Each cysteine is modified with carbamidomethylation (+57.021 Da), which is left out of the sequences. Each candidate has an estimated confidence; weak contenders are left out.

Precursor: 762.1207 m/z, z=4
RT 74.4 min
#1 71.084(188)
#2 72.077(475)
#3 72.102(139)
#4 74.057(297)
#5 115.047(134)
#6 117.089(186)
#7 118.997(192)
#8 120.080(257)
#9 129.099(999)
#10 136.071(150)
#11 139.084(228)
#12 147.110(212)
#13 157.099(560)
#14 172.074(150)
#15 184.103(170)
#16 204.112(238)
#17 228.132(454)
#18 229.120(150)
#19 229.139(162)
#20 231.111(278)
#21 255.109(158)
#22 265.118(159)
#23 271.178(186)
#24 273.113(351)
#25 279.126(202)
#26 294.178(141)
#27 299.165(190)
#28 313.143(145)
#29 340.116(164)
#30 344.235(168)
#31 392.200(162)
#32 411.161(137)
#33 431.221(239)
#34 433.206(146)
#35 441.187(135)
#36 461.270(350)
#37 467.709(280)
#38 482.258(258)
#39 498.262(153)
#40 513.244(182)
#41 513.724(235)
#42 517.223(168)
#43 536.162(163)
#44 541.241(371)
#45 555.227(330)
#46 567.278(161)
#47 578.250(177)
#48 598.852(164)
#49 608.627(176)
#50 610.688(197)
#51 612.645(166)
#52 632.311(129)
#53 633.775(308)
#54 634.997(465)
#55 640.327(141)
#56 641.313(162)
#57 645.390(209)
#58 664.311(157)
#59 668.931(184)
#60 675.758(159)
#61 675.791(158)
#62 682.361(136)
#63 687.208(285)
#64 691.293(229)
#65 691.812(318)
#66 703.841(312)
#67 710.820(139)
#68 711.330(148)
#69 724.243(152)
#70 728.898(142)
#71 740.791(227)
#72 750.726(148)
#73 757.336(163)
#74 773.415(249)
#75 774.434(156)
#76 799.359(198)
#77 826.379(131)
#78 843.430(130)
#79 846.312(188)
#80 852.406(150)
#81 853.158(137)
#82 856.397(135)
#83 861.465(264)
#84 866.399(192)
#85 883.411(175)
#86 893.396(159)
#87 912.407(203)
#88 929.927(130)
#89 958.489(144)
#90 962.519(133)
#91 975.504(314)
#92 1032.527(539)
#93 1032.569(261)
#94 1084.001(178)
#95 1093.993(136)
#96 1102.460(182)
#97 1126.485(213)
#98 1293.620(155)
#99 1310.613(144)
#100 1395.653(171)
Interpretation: GVAADLSHCNTPSQVLDFTGNSELANSLK, strong
Modifications: only the fixed ones | Formula: C128H205N37O47S | Theoretical neutral mass: 3044.4509 Da | Error: +0.9 ppm | Matched intensity: 21% | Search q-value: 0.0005
Matched peaks:
461.270: y4
645.390: y6
774.434: y7
861.465: y8
975.504: y9
1032.527: y10
1395.653: y13
157.099: b2
228.132: b3
1126.485: b11
883.411: b17++
958.489: y9-NH3
632.311: y12-NH3++
893.396: b9-H2O
710.820: b14-H2O++
1084.001: b21-H2O++
640.327: int(PSQVLD)
120.080: immonium F

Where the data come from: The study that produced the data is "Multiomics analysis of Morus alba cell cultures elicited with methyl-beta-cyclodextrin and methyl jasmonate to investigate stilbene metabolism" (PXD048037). The biological source of the sample is Morus alba. Sample conditions: material: suspension culture cells; extract: total protein, phenol extraction, tryptic digest; treatment: control (unelicited); time: 72 h. The digestion used trypsin. Spectra from 6550 iFunnel Q-TOF LC/MS, fragmentation method CID.